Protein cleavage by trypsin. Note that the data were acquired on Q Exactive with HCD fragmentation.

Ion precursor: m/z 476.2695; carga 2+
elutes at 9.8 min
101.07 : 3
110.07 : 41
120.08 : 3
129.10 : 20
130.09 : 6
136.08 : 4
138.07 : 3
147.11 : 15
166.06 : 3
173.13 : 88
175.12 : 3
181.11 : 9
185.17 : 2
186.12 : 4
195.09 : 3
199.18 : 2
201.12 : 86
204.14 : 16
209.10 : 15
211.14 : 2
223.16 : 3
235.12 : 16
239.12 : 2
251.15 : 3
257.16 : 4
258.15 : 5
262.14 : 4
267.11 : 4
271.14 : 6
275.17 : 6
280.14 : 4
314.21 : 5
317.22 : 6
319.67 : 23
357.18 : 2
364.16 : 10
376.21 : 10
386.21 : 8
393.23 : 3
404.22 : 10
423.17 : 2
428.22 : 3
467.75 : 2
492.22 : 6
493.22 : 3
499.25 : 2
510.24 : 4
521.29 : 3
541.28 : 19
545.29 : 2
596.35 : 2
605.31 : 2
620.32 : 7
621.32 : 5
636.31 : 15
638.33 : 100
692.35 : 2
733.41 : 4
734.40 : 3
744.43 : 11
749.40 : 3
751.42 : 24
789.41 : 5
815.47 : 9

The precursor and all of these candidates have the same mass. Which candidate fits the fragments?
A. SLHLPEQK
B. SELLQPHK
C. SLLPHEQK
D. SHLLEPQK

C.

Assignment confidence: very strong
Interpreted peaks: {"immonium Q": 101.07, "immonium H": 110.07, "y(1)-H2O": 129.10, "y(1)-NH3": 130.09, "y(1)": 147.11, "a(2)": 173.13, "b(2)": 201.12, "internal-LP": 211.14, "internal-PH": 235.12, "internal-HE-CO": 239.12, "y(2)-H2O": 257.16, "y(2)-NH3": 258.15, "y(4)-H2O++": 262.14, "internal-HE": 267.11, "y(4)++": 271.14, "y(2)": 275.17, "b(3)": 314.21, "y(5)++": 319.67, "internal-PHE": 364.16, "y(6)++": 376.21, "y(3)-H2O": 386.21, "y(3)": 404.22, "precursor-NH3++": 467.75, "internal-PHEQ": 492.22, "y(4)": 541.28, "y(5)-H2O": 620.32, "y(5)": 638.33, "y(6)-H2O": 733.41, "y(6)": 751.42}